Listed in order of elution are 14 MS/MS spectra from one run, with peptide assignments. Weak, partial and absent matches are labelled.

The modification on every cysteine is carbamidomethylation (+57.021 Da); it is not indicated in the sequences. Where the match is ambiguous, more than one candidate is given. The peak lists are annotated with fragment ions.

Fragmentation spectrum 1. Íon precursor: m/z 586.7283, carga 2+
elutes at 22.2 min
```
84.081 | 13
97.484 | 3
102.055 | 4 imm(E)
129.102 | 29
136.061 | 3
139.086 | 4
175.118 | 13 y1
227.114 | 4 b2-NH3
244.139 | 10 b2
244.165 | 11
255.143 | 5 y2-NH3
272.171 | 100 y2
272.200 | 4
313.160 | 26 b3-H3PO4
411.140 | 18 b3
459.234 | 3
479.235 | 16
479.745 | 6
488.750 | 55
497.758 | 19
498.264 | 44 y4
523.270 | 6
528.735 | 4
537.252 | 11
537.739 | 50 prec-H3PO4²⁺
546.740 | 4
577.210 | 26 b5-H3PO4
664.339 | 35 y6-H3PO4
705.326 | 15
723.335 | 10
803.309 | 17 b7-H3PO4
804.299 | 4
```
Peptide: SRS[Phospho]PS[Phospho]PEPR
P(correct): 99%
PTMs: phosphorylation on S3 and phosphorylation on S5 | Formula: C41H71N15O21P2 | Bonds covered: 5 of 8 | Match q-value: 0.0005 | From protein: Tight junction protein 2 (TJP2, A0A1D5QPT5) | Order taken from the database: S1-R2, P4-S5, P6-E7

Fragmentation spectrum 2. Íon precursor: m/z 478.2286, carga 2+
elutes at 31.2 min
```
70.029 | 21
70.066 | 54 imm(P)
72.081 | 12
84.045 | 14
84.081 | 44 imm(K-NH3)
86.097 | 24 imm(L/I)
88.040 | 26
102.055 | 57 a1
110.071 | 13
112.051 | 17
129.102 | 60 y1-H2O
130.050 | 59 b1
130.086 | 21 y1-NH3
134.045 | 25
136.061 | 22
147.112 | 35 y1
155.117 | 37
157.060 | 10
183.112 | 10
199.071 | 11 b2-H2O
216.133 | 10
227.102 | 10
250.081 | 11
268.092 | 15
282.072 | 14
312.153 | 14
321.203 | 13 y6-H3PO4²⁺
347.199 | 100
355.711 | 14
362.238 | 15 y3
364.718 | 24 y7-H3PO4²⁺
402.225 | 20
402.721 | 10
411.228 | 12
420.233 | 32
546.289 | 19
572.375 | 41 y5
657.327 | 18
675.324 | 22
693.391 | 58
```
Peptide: [Acetyl]-SSS[Phospho]PLSKK
P(correct): 95%
PTMs: acetylation on the N-terminus and phosphorylation on S3 | Formula: C37H67N10O17P | Bonds covered: 4 of 7 | Order taken from the database: S2-S3, P4-L5, S6-K7

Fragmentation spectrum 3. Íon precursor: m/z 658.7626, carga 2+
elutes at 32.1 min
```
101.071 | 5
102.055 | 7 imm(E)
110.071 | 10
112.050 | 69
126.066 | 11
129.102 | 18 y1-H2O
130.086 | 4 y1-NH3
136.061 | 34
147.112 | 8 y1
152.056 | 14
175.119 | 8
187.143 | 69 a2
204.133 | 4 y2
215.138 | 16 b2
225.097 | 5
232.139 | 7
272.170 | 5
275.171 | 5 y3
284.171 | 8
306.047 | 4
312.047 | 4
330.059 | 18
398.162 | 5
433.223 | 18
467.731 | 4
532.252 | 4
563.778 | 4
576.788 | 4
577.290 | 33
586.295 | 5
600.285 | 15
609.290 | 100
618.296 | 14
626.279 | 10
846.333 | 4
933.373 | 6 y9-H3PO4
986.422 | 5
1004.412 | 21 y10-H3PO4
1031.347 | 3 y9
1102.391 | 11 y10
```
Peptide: TIASDS[Phospho]EEEAGK
P(correct): 55%
Other contenders: TIAS[Phospho]DSEEEAGK - 35%
From protein: Protein IWS1 homolog (IWS1, G7NB48)

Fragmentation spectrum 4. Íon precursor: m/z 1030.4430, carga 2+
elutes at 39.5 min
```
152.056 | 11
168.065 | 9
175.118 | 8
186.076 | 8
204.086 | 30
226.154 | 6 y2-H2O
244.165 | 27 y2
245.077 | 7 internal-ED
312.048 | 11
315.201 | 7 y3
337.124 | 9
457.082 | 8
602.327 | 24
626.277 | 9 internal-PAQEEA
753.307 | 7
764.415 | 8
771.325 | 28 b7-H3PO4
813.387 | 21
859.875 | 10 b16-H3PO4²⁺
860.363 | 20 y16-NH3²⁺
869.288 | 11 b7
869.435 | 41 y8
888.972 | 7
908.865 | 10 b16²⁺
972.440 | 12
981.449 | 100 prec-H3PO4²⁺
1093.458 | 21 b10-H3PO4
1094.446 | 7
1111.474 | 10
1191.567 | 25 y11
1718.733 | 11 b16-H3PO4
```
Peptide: RS[Phospho]SEDVDGQHPAQEEAPK
P(correct): 60%

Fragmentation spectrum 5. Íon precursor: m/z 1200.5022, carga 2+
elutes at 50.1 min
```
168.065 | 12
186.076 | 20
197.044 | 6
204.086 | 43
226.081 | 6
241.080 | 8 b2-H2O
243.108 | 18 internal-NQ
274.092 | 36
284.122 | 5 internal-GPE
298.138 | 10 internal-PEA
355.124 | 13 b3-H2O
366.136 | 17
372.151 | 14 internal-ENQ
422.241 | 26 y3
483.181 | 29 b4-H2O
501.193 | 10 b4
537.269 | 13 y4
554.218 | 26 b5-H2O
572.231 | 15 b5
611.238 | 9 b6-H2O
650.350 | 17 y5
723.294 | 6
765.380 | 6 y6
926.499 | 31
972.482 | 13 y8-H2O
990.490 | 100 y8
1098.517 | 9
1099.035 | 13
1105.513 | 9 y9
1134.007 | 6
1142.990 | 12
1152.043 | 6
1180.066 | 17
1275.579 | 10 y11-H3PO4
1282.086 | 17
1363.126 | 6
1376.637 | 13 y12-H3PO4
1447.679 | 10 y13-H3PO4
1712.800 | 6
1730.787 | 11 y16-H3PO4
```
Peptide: EENQAGPEATTS[Phospho]DPQDLDM[Oxidation]KK
P(correct): 70%
Other contenders: EENQAGPEATT[Phospho]SDPQDLDM[Oxidation]KK - 20%; EENQAGPEAT[Phospho]TSDPQDLDM[Oxidation]KK - 5%

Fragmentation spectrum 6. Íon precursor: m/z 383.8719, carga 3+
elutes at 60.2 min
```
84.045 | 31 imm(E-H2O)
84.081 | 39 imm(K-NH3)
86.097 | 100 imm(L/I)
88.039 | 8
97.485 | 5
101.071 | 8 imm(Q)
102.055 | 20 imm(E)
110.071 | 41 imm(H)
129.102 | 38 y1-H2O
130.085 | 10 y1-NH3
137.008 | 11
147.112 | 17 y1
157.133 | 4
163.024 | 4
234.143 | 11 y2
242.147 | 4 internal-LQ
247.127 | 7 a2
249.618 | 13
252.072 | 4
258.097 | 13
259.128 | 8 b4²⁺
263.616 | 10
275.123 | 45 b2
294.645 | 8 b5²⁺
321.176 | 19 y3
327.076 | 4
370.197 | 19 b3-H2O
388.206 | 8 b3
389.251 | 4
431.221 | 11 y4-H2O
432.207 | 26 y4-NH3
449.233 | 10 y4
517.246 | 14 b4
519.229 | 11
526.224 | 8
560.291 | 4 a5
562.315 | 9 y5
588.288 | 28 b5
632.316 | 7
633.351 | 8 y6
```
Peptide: HHLEALQSSK
P(correct): 99%
PTMs: none | Formula: C49H80N16O16 | Bonds covered: 8 of 9 | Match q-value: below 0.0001 | Order taken from the database: none

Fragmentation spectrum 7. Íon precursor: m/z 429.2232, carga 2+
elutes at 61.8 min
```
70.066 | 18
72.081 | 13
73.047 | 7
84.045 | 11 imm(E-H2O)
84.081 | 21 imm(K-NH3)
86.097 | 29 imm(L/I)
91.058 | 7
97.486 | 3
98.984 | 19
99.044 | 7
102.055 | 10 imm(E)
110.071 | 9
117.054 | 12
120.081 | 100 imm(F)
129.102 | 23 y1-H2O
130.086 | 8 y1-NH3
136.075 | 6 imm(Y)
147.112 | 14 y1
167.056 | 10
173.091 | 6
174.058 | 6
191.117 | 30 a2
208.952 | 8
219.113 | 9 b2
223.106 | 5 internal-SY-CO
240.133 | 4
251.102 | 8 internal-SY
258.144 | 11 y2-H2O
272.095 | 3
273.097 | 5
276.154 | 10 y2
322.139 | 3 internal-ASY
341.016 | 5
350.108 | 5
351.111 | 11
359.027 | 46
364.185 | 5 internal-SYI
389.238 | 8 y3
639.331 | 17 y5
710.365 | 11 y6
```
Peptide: FASYIEK
P(correct): 99%
PTMs: none | Formula: C41H60N8O12 | Bonds covered: 5 of 6 | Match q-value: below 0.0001 | Order taken from the database: S3-Y4

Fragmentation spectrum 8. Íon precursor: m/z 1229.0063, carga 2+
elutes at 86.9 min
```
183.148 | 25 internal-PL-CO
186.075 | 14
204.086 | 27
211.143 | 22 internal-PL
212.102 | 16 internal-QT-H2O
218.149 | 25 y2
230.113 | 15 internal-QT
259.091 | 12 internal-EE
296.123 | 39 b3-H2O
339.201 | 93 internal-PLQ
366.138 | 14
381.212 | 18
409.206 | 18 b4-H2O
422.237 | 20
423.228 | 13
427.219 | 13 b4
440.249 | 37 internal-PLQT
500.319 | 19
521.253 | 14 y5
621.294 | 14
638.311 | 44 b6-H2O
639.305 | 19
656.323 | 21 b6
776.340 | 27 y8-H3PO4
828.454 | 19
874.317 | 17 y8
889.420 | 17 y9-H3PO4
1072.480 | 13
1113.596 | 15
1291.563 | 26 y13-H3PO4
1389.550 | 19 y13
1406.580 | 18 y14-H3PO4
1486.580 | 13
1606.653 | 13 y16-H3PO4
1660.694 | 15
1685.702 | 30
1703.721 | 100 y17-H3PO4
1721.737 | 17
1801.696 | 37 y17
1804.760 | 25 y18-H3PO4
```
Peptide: ESPLQTPAEDGSEELGS[Phospho]ETSDAK
P(correct): 75%
Other contenders: ESPLQTPAEDGSEELGSETS[Phospho]DAK - 10%

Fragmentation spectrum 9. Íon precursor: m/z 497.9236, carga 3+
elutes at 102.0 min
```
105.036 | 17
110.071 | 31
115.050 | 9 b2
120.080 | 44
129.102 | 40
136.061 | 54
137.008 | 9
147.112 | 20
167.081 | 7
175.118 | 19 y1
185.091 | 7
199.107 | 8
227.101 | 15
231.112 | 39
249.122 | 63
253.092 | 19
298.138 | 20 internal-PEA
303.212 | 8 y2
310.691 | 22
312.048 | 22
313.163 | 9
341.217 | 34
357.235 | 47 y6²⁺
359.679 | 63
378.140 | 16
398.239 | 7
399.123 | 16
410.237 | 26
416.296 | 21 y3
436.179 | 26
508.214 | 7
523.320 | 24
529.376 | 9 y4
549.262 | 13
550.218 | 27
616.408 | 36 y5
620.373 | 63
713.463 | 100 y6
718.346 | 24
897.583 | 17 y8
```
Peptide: GGSS[Phospho]PEALPSLLKR
P(correct): 70%
Other contenders: GGS[Phospho]SPEALPSLLKR - 25%
From protein: Microtubule actin crosslinking factor 1 (MACF1, A0A5F7ZRN9)

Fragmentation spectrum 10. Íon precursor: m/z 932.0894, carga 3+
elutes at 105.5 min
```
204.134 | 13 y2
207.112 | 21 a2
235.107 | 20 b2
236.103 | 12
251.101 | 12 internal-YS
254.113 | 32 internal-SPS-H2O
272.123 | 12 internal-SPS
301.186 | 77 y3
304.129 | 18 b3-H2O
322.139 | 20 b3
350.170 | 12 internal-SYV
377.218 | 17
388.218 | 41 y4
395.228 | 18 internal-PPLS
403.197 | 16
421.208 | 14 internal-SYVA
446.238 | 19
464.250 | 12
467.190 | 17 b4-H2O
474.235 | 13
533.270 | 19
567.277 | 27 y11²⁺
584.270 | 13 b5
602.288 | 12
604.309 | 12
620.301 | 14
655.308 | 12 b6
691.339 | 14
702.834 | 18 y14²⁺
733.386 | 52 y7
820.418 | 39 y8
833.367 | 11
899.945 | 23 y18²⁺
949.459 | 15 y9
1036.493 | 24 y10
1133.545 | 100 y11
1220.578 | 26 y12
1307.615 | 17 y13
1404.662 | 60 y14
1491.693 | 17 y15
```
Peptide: AYSYVASSS[Phospho]PPLSPSSPSESPTFSPGK
P(correct): 65%
Other contenders: AYSYVASS[Phospho]SPPLSPSSPSESPTFSPGK - 15%; AYSYVAS[Phospho]SSPPLSPSSPSESPTFSPGK - 15%

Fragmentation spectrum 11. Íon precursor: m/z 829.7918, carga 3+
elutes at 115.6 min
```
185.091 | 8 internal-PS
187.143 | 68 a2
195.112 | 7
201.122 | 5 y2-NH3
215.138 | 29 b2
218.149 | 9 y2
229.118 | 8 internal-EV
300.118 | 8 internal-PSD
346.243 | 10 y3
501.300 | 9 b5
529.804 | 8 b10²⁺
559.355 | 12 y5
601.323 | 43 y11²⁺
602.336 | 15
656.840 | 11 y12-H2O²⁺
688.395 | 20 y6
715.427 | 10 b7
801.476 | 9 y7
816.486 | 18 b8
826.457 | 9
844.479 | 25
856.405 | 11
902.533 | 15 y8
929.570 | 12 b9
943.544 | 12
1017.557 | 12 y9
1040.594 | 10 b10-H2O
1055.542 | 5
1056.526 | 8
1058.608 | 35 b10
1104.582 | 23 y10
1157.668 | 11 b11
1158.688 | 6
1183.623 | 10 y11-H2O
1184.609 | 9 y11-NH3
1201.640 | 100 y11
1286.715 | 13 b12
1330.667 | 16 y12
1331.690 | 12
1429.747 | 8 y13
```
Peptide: TLTGKTITLEVEPSDTIENVKAK
P(correct): 99%
PTMs: none | Formula: C108H187N27O39 | Bonds covered: 16 of 22 | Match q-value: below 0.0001 | Order taken from the database: T1-L2, T3-K5, T6-I7, N19-V20, A22-K23

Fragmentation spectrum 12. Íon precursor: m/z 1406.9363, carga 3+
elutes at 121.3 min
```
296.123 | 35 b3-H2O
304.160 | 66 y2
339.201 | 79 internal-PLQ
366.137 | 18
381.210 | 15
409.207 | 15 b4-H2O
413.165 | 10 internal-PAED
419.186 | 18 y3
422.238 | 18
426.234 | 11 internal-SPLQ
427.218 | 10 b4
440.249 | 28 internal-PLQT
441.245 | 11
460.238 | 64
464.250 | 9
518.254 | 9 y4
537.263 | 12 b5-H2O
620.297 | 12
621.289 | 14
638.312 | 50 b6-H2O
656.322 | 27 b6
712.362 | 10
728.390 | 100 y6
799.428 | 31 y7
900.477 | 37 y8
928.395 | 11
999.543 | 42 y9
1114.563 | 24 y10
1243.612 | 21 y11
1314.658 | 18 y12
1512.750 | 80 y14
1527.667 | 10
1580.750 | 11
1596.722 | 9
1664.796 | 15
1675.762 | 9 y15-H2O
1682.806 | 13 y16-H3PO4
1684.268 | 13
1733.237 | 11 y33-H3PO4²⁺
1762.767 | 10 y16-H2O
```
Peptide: ESPLQTPAEDGS[Phospho]EELGSETSDAKST[Phospho]PTAEDVTAPLVDER
P(correct): 20%
Other contenders: ESPLQTPAEDGSEELGS[Phospho]ETSDAKST[Phospho]PTAEDVTAPLVDER - 15%; ESPLQTPAEDGSEELGSETS[Phospho]DAKST[Phospho]PTAEDVTAPLVDER - 15%; ESPLQTPAEDGSEELGSET[Phospho]SDAKST[Phospho]PTAEDVTAPLVDER - 10%

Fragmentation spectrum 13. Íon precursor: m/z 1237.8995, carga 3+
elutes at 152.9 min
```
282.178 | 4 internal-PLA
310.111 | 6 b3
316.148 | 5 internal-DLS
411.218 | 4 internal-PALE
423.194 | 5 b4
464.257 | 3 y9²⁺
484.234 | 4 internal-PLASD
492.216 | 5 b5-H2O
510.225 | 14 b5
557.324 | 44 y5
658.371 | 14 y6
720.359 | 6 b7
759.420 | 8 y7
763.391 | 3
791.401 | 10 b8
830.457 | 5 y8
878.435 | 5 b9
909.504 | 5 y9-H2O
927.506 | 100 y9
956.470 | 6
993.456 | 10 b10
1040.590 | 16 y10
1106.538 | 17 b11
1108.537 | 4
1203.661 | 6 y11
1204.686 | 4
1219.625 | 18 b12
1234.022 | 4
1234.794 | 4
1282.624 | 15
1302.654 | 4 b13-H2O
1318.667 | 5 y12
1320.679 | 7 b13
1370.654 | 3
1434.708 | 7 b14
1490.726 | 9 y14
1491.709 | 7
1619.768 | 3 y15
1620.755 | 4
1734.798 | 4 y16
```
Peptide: GHDLSPLASDILTNTS[Phospho]GSMDEGDDYLPATTPALEK
P(correct): 45%
Other contenders: GHDLSPLASDILTNTSGS[Phospho]MDEGDDYLPATTPALEK - 30%; GHDLSPLASDILTNT[Phospho]SGSMDEGDDYLPATTPALEK - 15%

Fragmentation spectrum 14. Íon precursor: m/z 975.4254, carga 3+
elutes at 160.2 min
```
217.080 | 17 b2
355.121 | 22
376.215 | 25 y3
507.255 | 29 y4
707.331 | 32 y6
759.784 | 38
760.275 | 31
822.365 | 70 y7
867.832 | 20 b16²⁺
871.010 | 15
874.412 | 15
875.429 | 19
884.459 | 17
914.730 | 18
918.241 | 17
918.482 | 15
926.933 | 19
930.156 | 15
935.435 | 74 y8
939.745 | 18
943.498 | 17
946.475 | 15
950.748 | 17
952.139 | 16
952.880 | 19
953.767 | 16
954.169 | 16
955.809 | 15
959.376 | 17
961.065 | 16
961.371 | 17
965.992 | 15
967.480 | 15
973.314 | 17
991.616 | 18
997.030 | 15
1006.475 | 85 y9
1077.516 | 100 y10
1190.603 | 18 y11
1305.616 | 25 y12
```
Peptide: SEPSS[Phospho]PDHGSSTIEQDLAALDAEMTQK
P(correct): 50%
Other contenders: SEPS[Phospho]SPDHGSSTIEQDLAALDAEMTQK - 15%; SEPSSPDHGSS[Phospho]TIEQDLAALDAEMTQK - 10%; SEPSSPDHGS[Phospho]STIEQDLAALDAEMTQK - 10%

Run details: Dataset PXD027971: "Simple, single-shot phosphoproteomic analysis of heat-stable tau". Species in the dataset: Macaca mulatta and Rattus norvegicus. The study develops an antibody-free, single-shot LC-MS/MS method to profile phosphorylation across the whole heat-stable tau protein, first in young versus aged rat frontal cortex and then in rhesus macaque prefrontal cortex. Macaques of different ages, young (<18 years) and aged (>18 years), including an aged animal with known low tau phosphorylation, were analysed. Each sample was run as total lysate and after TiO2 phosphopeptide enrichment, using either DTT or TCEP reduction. Sample details: material: dorsolateral prefrontal cortex; time: 19.5 years of age; age group: aged, low tau phosphorylation; extract: heat-stable fraction, TiO2 phosphopeptide enrichment. Proteins were digested with trypsin. Tandem mass spectra were obtained on Q Exactive.